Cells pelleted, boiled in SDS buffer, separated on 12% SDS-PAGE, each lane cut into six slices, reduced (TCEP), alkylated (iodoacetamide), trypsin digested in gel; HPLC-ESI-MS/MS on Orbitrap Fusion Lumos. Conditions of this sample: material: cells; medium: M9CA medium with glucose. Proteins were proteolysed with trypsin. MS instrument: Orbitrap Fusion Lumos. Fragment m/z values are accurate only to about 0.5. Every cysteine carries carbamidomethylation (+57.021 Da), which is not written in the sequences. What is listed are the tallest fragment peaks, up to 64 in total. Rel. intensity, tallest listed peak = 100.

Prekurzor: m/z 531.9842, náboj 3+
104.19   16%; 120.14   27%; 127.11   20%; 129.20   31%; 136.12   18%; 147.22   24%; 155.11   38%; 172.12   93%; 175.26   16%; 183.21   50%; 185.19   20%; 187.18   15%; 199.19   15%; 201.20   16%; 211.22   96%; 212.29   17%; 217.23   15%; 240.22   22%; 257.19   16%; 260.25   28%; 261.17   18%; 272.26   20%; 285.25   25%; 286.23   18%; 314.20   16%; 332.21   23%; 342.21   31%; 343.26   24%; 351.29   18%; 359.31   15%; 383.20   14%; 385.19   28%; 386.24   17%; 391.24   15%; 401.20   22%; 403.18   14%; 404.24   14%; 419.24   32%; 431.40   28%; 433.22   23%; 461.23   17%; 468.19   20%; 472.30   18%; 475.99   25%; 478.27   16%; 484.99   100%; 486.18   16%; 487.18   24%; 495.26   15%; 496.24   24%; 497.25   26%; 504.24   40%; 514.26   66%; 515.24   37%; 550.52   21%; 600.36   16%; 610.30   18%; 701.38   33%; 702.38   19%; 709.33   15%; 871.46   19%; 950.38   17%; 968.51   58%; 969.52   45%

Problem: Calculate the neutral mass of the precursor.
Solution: Mass (neutral) 1592.931 Da, computed as (m/z − 1.00728) × 3.

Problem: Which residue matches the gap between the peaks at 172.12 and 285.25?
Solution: The residue mass of leucine or isoleucine (L/I) is 113.08, which matches the gap of 113.13.

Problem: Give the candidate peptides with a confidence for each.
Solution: GNLPLMPGLTQLVLK (99%)

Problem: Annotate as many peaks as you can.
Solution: 104.19 is immonium M, 129.20 is y1-H2O, 147.22 is y1, 155.11 is b2-NH3, 172.12 is b2, 257.19 is a3, 260.25 is y2, 285.25 is b3, 351.29 is y6^2+, 359.31 is y3, 472.30 is y4, 478.27 is b5-NH3, 484.99 is y9^2+, 495.26 is b5, 550.52 is y10^2+, 600.36 is y5, 701.38 is y6, 702.38 is y6 M+1, 871.46 is y8, 968.51 is y9, 969.52 is y9 M+1